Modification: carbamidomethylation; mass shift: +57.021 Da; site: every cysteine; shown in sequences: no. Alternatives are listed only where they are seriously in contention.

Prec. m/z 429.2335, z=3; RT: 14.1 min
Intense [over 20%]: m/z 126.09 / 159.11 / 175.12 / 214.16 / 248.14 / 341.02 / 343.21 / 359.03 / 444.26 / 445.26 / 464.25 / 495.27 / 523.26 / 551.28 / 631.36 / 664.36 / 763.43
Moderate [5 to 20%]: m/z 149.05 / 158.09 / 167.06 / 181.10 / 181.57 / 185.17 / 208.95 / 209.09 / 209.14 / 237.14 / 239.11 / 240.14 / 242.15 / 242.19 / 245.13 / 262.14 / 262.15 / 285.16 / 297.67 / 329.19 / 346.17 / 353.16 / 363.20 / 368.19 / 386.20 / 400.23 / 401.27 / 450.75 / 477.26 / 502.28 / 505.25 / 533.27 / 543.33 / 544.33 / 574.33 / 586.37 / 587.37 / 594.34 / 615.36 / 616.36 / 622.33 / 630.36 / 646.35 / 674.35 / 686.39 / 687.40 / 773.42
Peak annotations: 175.12 -> y1 +R; 262.15 -> y2 +S; 363.20 -> y3 +T; 464.25 -> y4 +T; 551.28 -> y5 +S; 664.36 -> y6 +I; 763.43 -> y7 +V; 450.75 -> y8++ +H; 285.16 -> b2 +K[Acetyl]N; 386.20 -> b3 +T; 523.26 -> b4 +H; 262.14 -> b4++; 622.33 -> b5 +V; 158.09 -> y1-NH3; 245.13 -> y2-NH3; 346.17 -> y3-NH3; 533.27 -> y5-H2O; 646.35 -> y6-H2O; 368.19 -> b3-H2O; 505.25 -> b4-H2O; 495.27 -> a4; 594.34 -> a5; 353.16 -> int. NTH; 126.09 -> immonium K(ac)-NH3
Peptide call: K[Acetyl]NTHVISTTSR [probable]
Calculated monoisotopic mass: 1284.6786 Da; Backbone bonds with an ion: 9 of 10; Order not shown by the fragments: K1-N2
Probable co-eluting peptide: EPSVTPAR, charge 2, m/z 428.73; its peaks: 343.21 -> y3; 444.26 -> y4; 543.33 -> y5; 630.36 -> y6

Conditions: Material from Saccharomyces cerevisiae was analysed. The sample: material: cells; medium: medium lacking leucine and uracil. The digestion used trypsin. The fragmentation method was HCD, and the measurements were made on Orbitrap Eclipse.